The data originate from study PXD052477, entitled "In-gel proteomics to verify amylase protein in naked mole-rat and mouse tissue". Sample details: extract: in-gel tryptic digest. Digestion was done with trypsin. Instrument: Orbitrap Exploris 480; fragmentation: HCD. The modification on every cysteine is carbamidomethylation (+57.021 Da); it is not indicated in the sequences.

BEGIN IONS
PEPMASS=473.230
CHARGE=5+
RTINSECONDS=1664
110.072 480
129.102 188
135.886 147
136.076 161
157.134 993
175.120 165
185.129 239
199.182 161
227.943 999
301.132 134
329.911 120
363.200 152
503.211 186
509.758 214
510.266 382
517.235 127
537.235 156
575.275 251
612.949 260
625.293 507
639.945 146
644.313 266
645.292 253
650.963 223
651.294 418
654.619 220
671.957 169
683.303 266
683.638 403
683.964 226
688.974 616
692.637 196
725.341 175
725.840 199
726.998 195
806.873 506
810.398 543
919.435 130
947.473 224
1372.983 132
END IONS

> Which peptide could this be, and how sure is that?
ALLNNSHYYHMAHGKDFTSR
Est. probability: 0.99

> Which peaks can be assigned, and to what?
175.120: y1 | 363.200: y3 | 510.266: y4 | 625.293: y5 | 947.473: y8 | 509.758: y9^2 | 575.275: y10^2 | 725.341: y12^2 | 806.873: y13^2 | 612.949: y15^3 | 650.963: y16^3 | 688.974: y17^3 | 185.129: b2 | 157.134: a2 | 301.132: internal HY | 503.211: internal YHMA | 110.072: immonium H | 136.076: immonium Y | 651.294: y16^3 M+1 | 725.840: y12^2 M+1